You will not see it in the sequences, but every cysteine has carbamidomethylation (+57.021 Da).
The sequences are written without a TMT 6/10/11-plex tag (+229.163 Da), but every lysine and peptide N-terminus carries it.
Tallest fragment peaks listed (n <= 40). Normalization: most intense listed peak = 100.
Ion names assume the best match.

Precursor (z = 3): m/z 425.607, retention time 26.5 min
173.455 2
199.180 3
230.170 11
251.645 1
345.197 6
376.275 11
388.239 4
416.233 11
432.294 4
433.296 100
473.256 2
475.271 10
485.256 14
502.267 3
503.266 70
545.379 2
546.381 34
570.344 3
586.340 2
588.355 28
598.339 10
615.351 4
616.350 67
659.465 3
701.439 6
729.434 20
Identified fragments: 433.296 [y_2], 503.266 [b_3], 616.350 [b_4], 546.381 [y_3], 588.355 [a_4], 729.434 [b_5], 485.256 [b_3-H2O], 416.233 [b_2], 376.275 [y_1], 230.170 [intact tag], 598.339 [b_4-H2O], 475.271 [a_3], 345.197 [b_1], 701.439 [a_5], 388.239 [a_2], 659.465 [y_4]
Candidate sequences:
  DASLLIGK (confident, 99%)
Elemental formula: C52[13C]8H105N11[15N]2O16
Cleavages seen: 7 of 7
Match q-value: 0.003
Precursor neutral mass: 1273.799 Da

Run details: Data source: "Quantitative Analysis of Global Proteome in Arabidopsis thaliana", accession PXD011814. The analysed material came from Arabidopsis thaliana. Liquid nitrogen grinding, urea lysis, TCA precipitation, trypsin digestion, TMT 6-plex labelling, high pH RP-HPLC into 18 fractions, nanoLC-MS/MS on Q Exactive with EASY-nLC 1000. Sample details: material: seedling. The proteins had been digested by trypsin. Spectra were recorded on Q Exactive using HCD fragmentation.